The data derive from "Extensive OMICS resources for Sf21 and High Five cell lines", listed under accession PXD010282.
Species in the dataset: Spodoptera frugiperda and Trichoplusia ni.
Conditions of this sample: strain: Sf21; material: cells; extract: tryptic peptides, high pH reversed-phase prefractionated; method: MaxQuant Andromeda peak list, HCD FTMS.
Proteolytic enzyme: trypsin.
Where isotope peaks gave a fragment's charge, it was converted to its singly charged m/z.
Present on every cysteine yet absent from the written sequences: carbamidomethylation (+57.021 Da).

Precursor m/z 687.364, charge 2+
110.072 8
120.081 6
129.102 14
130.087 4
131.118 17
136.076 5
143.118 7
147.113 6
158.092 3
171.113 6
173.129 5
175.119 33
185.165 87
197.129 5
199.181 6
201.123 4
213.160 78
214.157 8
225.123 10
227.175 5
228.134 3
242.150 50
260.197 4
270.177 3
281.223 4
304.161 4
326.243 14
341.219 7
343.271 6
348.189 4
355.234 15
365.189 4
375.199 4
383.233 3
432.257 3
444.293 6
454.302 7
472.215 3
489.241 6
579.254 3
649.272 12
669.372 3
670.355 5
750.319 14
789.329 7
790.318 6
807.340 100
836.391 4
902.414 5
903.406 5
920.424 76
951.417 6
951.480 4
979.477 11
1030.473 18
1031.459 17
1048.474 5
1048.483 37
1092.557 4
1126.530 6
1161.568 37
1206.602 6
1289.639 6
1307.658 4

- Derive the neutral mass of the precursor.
  Applying (m/z − 1.00728) × 2 yields 1372.713 Da.

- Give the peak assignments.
  143.118 int(LG-CO), 158.092 y1-NH3, 171.113 int(LG), 175.119 y1, 185.165 a2, 199.181 int(IL-CO), 213.160 b2, 227.175 int(IL), 242.150 int(LQ), 304.161 y2, 326.243 b3, 355.234 int(ILQ), 375.199 y3, 454.302 b4, 472.215 y4-NH3, 489.241 y4, 649.272 y5, 750.319 y6, 789.329 y7-H2O, 790.318 y7-NH3, 807.340 y7, 902.414 y8-H2O, 903.406 y8-NH3, 920.424 y8, 1030.473 y9-H2O, 1031.459 y9-NH3, 1048.483 y9, 1161.568 y10

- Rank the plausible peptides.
  VILQLGTCNAER
Confidence: 99%

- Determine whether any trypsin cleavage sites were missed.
  It has none.

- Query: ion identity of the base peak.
  For m/z 807.340, the assignment is y7: the last 7 residues (GTCNAER), charge 1+.